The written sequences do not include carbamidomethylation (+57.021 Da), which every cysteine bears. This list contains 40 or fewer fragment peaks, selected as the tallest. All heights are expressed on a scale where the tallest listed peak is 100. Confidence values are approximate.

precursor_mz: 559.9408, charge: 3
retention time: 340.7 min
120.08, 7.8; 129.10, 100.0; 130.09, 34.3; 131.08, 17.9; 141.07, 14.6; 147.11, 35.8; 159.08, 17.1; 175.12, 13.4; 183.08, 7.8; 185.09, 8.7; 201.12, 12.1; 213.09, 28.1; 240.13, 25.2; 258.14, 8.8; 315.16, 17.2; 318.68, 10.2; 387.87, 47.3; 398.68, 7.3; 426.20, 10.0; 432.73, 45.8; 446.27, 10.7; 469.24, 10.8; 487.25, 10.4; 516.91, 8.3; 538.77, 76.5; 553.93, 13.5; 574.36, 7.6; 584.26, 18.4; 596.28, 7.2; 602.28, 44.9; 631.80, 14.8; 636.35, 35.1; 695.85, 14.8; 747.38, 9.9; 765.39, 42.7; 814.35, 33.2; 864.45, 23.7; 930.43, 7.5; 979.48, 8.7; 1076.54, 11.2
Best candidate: GTEKADPDVEFRGEK
Confidence: near certain, 99%
Next best: -
Mass error: -0.0 ppm
Explained intensity: 83%
Cleavages seen: 10 of 14
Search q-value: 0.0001
Source protein: Aminopeptidase (TRIADDRAFT_63531, B3RHX6)
Stretches of unproven order: G1-T2, F11-E14
Matched peaks: {"129.10": "y1-H2O", "538.77": "y9^2+", "432.73": "y7^2+", "602.28": "b6", "765.39": "y6", "147.11": "y1", "636.35": "y5", "130.09": "y1-NH3", "814.35": "b8", "213.09": "int. DP", "864.45": "y7", "584.26": "b6-H2O", "131.08": "a2", "315.16": "y3-H2O", "159.08": "b2", "631.80": "y11^2+", "695.85": "y12^2+", "141.07": "b2-H2O", "553.93": "prec-H2O^3+", "1076.54": "y9", "469.24": "b5-H2O", "487.25": "b5", "318.68": "y5^2+", "747.38": "y6-H2O", "258.14": "y2-H2O", "185.09": "int. DP-CO", "979.48": "y8", "120.08": "F immonium", "398.68": "b8-H2O^2+", "596.28": "y10^2+"}

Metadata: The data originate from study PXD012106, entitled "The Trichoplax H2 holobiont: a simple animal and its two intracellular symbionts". organism=Trichoplax sp. H2. The sample: material: whole animals. Digestion: trypsin. Acquisition: HCD on Q Exactive.